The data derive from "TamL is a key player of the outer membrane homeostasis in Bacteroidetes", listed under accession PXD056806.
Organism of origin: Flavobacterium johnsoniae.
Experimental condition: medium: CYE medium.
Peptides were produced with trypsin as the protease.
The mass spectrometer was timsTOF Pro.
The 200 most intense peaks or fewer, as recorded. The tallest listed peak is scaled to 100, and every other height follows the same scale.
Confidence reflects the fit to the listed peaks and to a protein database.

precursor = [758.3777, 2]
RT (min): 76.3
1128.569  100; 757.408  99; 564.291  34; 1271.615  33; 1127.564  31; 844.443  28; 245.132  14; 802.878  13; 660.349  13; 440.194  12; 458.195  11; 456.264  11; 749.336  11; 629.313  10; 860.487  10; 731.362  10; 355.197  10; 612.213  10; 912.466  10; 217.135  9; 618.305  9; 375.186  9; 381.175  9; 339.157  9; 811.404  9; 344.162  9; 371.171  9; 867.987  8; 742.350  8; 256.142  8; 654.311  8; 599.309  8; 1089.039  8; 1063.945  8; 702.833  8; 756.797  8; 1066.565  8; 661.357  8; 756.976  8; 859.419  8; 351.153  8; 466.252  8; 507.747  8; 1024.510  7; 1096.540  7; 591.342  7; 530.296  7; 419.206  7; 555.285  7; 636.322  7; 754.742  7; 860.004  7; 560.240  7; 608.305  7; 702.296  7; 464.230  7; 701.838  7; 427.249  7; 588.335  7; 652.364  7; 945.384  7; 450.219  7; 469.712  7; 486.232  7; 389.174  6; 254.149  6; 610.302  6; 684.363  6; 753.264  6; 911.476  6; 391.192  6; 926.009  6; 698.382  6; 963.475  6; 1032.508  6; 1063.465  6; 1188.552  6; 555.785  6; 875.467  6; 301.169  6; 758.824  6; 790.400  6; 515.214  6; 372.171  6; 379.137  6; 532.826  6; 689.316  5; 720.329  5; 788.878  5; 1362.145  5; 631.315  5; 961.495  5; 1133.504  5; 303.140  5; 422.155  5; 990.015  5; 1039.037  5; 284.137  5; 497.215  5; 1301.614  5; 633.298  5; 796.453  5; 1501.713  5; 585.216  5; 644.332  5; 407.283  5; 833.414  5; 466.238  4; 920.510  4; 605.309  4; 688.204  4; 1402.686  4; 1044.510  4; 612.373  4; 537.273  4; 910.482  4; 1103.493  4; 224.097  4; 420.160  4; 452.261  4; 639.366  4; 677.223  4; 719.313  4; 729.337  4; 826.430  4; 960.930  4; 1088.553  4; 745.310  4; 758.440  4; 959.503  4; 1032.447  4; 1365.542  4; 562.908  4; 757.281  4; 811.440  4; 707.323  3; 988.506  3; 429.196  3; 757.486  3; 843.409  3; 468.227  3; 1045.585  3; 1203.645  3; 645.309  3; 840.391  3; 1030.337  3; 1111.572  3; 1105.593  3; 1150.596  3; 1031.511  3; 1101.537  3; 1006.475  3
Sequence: IMGSPWSPPVWMK
Conf.: 99%
Monoisotopic mass: 1514.7414 Da
Precursor error: -0.4 ppm
Explained intensity: 20%
Bonds covered: 7 of 12
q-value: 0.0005
Residues whose order the peaks leave open: G3-S4, S7-P8, P9-V10, W11-K13
What each peak is: y(3) (464.230) | y(5) (660.349) | y(7) (844.443) | y(9) (1127.564) | y(9)++ (564.291) | y(11) (1271.615) | y(11)++ (636.322) | y(12) (1402.686) | y(12)++ (701.838) | b(2) (245.132) | b(5) (486.232) | y(7)-H2O (826.430) | y(9)-H2O++ (555.285) | b(3)-H2O (284.137) | b(4)-H2O (371.171) | b(5)-H2O (468.227) | b(6)-H2O (654.311) | a(2) (217.135) | y(9)-H2O++ isotope (555.785) | y(5) isotope (661.357)